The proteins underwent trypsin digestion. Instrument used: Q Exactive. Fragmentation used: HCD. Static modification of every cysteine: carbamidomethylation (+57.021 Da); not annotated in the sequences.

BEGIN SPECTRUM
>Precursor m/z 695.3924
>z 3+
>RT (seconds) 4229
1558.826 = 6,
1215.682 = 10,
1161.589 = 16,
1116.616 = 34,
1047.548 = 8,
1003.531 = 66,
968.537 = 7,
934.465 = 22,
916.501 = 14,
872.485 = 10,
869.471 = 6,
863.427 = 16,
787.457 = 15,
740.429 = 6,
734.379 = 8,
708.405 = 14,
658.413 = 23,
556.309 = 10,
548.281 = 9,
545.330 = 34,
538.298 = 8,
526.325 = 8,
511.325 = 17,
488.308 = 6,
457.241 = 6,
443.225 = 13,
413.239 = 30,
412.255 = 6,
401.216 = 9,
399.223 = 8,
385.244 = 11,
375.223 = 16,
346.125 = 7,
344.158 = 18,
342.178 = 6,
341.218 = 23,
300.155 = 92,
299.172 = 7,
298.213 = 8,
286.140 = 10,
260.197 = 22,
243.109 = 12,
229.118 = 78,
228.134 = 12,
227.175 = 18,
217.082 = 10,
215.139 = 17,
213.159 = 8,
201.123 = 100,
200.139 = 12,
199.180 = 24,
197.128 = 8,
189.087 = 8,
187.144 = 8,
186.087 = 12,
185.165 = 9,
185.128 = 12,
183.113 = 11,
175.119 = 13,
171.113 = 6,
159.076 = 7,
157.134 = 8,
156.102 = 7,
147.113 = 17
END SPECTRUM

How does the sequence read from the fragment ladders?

Precursor (3+) at m/z 695.3924: neutral mass 2083.155 Da.

From the C-terminus, the y series, with water plus one proton (19.018) as its origin:
y1 147.113: +128.095 = K
y2 260.197: +113.084 = L/I
y3 375.223: +115.026 = D
y4 488.308: +113.085 = L/I
y5 545.330: +57.022 = G
y6 658.413: +113.083 = L/I
y7 787.457: +129.044 = E
y8 916.501: +129.044 = E
y9 1003.531: +87.030 = S
y10 1116.616: +113.085 = L/I
y11 1215.682: +99.066 = V
y 1558.826: +343.144 = a gap that this step does not resolve
Interval from the last y ion to the full peptide (MH+): 525.34 = a gap that this step does not resolve

b ladder (N-terminus first), start = proton (1.007):
b2 229.118: +228.111 = a gap consistent with D + L/I, or E + V, or M + P
b3 300.155: +71.037 = A
b4 413.239: +113.084 = L/I
b5 526.325: +113.086 = L/I
b 869.471: +343.146 = a gap that this step does not resolve
b 968.537: +99.066 = V

From these steps alone: [228.111 Da]ALL[343.146 Da]VLSEELGLDLK. I and L are not distinguished.

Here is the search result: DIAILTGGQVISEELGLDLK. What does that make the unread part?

228.111 = DI (calculated 228.111)
343.146 = TGGQ (calculated 343.149)
The peptide's calculated mass is 2083.141 Da.

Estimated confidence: confident, 99%
Peaks accounted for: 147.11 = y1, 157.13 = IA-CO internal, 159.08 = TG internal, 171.11 = LG internal, 185.13 = IA internal, 185.17 = VI-CO internal, 186.09 = GQ internal, 187.14 = LT-CO internal, 189.09 = SE-CO internal, 197.13 = LT-H2O internal, 199.18 = IL-CO internal, 200.14 = QV-CO internal, 201.12 = a2, 213.16 = VI internal, 215.14 = LT internal, 217.08 = SE internal, 227.18 = IL internal, 228.13 = QV internal, 229.12 = b2, 243.11 = GGQ internal, 260.20 = y2, 286.14 = GLD internal, 298.21 = IAI internal, 300.16 = b3, 341.22 = QVI internal, 342.18 = GGQV internal, 344.16 = TGGQ internal, 346.13 = SEE internal, 375.22 = y3, 385.24 = a4, 399.22 = LGLD internal, 413.24 = b4, 488.31 = y4, 526.33 = b5, 545.33 = y5, 658.41 = y6, 787.46 = y7, 869.47 = b9, 916.50 = y8, 968.54 = b10, 1003.53 = y9, 1116.62 = y10, 1215.68 = y11, 1558.83 = y15